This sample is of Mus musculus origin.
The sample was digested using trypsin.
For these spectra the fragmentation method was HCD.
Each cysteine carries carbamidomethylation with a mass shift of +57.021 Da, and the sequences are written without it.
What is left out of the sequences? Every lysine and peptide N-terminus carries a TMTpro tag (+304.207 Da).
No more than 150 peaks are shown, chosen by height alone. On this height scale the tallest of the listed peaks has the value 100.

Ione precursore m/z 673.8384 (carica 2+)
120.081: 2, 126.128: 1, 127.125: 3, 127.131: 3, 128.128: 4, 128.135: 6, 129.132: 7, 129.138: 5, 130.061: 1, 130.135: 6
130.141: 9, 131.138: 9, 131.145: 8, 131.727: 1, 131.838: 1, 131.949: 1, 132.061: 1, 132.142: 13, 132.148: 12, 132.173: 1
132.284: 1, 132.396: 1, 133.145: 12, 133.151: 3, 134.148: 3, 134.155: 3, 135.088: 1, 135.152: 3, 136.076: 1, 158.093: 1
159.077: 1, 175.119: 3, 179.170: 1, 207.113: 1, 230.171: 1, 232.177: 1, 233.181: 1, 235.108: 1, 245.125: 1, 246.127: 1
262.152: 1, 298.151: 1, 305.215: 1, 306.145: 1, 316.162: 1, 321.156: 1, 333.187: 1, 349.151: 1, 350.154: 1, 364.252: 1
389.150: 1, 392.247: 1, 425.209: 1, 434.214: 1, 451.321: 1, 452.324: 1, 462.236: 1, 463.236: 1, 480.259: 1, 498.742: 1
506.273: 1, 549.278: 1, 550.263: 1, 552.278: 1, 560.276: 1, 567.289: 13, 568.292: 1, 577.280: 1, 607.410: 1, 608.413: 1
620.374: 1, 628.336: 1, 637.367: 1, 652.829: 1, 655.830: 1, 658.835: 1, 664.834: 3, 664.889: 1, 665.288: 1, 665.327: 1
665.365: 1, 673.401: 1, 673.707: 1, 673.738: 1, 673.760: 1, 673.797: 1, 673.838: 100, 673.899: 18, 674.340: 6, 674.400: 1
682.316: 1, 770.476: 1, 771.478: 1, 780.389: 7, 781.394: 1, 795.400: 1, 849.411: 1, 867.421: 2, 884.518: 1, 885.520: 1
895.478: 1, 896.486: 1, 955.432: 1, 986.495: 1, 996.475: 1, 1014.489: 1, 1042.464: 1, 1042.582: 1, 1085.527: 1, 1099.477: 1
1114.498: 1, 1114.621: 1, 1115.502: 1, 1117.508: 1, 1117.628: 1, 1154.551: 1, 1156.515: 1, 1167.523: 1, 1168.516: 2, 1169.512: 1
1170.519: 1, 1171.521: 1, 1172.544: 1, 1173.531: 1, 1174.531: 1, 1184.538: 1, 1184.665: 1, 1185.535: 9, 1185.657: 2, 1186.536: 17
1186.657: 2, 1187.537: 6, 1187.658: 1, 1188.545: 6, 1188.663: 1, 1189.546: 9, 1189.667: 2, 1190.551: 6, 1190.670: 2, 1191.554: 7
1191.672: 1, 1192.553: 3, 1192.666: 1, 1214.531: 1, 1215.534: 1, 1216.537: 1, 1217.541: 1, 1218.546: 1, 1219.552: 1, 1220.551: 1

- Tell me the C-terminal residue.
  Arginine (R)

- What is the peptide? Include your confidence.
  SCLDSFASR
How sure: 99%
Also possible: none

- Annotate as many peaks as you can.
    120.081 Imm-F
  126.128 tag reporter
  127.125 tag reporter
  127.131 tag reporter
  128.128 tag reporter
  128.135 tag reporter
  129.132 tag reporter
  129.138 tag reporter
  130.135 tag reporter
  130.141 tag reporter
  131.138 tag reporter
  131.145 tag reporter
  132.142 tag reporter
  132.148 tag reporter
  133.145 tag reporter
  133.151 tag reporter
  134.148 tag reporter
  134.155 tag reporter
  135.152 tag reporter
  158.093 y1-17
  175.119 y1
  245.125 y2-17
  246.127 y2-17 isotope
  262.152 y2
  305.215 cleaved tag
  306.145 internal-SFA
  316.162 y3-17
  333.187 y3
  364.252 a1
  389.150 internal-CLD
  392.247 b1
  480.259 y4
  549.278 y5-18
  550.263 y5-17
  552.278 b2
  567.289 y5
  568.292 y5 isotope
  637.367 a3
  664.834 p-18^2
  665.288 y6-17
  665.327 p-17^2
  665.365 b3
  673.838 p^2
  674.340 p^2 isotope
  682.316 y6
  780.389 b4
  781.394 b4 isotope
  795.400 y7
  849.411 b5-18
  867.421 b5
  955.432 y8
  986.495 a6
  996.475 b6-18
  1014.489 b6
  1085.527 b7
  1154.551 b8-18

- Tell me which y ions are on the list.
  y1, y2, y3, y4, y5, y6, y7 and y8.

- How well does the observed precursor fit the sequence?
  Calc. m/z 673.8383, error +0.1 ppm.

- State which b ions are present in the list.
  b1, b2, b3, b4, b5, b6 and b7.

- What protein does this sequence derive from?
  Chaperone Ric-8A (Ric8a, Q3TIR3), residues 78 to 86.